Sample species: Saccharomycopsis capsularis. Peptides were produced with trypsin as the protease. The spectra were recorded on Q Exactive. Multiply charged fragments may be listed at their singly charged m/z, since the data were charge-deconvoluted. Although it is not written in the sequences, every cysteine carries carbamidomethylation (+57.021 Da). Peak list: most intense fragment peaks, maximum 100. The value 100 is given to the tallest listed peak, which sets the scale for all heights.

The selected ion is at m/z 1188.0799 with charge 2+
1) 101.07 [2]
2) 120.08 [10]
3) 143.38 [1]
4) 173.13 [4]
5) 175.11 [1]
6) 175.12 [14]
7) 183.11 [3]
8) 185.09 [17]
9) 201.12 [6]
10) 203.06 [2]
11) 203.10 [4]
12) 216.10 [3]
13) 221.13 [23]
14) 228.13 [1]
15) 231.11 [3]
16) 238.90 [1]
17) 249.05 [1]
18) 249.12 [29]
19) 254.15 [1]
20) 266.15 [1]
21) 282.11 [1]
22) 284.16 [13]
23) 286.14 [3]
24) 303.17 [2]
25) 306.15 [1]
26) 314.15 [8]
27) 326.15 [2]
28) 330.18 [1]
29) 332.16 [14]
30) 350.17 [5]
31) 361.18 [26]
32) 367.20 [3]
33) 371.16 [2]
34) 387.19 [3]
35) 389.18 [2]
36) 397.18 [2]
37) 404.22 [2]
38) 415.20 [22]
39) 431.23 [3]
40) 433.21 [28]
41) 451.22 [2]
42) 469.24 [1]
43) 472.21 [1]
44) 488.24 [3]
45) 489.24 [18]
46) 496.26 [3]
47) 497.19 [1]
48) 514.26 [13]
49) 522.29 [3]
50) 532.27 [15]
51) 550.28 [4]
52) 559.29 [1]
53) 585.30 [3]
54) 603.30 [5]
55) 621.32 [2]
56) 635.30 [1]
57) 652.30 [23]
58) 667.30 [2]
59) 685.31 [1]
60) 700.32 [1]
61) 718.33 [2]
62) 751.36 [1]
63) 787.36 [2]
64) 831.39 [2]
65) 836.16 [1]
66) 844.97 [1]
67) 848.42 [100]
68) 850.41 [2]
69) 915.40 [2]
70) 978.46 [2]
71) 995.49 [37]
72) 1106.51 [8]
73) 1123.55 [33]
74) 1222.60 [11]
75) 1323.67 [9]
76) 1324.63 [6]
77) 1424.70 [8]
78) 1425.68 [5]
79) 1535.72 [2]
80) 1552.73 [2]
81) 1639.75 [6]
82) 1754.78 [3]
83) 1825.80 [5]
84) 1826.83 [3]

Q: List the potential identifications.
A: TFTTVADSQTTVQFPVYQGER
Certainty: firm

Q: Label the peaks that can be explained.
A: 175.12 (y1 +R), 361.18 (y3 +GE), 489.24 (y4 +Q), 652.30 (y5 +Y), 751.36 (y6 +V), 848.42 (y7 +P), 995.49 (y8 +F), 1123.55 (y9 +Q), 1222.60 (y10 +V), 1323.67 (y11 +T), 1424.70 (y12 +T), 249.12 (b2 +TF), 350.17 (b3 +T), 451.22 (b4 +T), 550.28 (b5 +V), 621.32 (b6 +A), 472.21 (y4-NH3), 831.39 (y7-NH3), 978.46 (y8-NH3), 1106.51 (y9-NH3), 231.11 (b2-H2O), 332.16 (b3-H2O), 433.21 (b4-H2O), 532.27 (b5-H2O), 603.30 (b6-H2O), 718.33 (b7-H2O), 221.13 (a2), 522.29 (a5), 173.13 (internal-TV-CO), 175.11 (internal-TT-CO), 183.11 (internal-TV-H2O), 185.09 (internal-TT-H2O), 201.12 (internal-TV), 203.06 (internal-DS), 203.10 (internal-TT), 216.10 (internal-SQ), 228.13 (internal-VQ), 286.14 (internal-VAD), 101.07 (imm(Q)), 120.08 (imm(F))

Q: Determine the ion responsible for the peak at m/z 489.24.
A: Ion: y4. m/z: 489.24. Corresponds to the last 4 residues (QGER), charge 1+.